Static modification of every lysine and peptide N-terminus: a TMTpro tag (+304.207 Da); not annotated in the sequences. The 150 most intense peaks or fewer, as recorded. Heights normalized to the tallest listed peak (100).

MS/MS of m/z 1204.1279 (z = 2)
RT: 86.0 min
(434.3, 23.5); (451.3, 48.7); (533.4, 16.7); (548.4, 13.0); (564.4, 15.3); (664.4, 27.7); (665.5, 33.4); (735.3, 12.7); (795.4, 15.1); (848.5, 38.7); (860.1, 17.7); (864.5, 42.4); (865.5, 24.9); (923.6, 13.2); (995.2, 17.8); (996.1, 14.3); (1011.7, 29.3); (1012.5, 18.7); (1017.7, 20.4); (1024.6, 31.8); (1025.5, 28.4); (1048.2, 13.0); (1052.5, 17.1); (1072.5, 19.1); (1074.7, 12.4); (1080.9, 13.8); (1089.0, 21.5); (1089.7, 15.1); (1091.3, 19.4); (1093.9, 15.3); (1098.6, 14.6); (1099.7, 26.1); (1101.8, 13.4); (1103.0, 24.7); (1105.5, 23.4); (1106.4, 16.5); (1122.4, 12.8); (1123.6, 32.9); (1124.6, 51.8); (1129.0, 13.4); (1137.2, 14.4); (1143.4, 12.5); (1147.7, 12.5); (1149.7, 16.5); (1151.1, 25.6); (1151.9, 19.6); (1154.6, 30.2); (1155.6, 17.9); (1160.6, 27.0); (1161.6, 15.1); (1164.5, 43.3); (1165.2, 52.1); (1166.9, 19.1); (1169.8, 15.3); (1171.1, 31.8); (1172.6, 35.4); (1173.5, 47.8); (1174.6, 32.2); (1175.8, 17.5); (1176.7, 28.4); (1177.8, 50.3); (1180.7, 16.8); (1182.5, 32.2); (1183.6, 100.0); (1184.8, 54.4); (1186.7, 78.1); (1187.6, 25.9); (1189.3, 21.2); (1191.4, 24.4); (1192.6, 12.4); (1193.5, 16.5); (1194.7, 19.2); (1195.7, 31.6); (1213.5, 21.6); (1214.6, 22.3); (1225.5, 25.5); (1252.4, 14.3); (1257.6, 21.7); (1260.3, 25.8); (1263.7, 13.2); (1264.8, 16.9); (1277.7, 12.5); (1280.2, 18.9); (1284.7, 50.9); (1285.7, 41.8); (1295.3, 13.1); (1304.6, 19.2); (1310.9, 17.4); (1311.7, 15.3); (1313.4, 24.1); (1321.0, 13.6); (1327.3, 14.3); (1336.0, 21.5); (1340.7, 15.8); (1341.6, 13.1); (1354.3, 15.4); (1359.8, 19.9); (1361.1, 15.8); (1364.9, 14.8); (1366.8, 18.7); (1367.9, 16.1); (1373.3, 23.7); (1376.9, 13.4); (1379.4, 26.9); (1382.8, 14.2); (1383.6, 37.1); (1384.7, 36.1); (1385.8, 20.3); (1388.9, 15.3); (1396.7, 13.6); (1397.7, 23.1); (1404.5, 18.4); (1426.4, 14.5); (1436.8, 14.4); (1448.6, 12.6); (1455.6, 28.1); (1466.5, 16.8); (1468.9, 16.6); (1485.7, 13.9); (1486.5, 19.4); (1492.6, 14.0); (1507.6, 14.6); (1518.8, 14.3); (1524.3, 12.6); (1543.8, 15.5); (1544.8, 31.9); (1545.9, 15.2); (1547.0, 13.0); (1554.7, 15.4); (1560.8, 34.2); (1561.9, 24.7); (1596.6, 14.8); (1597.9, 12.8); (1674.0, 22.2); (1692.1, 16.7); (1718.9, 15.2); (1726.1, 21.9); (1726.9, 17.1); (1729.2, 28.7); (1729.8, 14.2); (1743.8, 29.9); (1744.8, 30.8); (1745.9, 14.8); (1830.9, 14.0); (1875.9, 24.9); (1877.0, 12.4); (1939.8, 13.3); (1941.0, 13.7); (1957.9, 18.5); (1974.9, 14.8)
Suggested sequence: EVMAEFSDAVTEETLK
P(correct): 0.99
Modifications: only the fixed ones
Elemental formula: C93[13C]14H173N19[15N]4O36S
Backbone bonds with an ion: 14 of 15
Source protein: Prolyl 3-hydroxylase OGFOD1 (OGFOD1, Q8N543)
Ion assignments: 451.3 -> y1; 564.4 -> y2; 665.5 -> y3; 923.6 -> y5; 1024.6 -> y6; 1123.6 -> y7; 1194.7 -> y8; 1396.7 -> y10; 1543.8 -> y11; 1743.8 -> y13; 434.3 -> b1; 533.4 -> b2; 664.4 -> b3; 735.3 -> b4; 864.5 -> b5; 1098.6 -> b7; 1213.5 -> b8; 1284.7 -> b9; 1383.6 -> b10; 1176.7 -> y8-H2O; 865.5 -> b5 13C; 1285.7 -> b9 13C; 1384.7 -> b10 13C; 1744.8 -> y13 13C

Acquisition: Source species: Homo sapiens. Recorded for this sample: strain: HEK293T; material: cultured cells; extract: AHA-labelled newly synthesized proteins, streptavidin enrichment. Digestion: trypsin. Measured on Orbitrap Fusion Lumos (CID). MS2 resolution: low (0.5 m/z tolerance).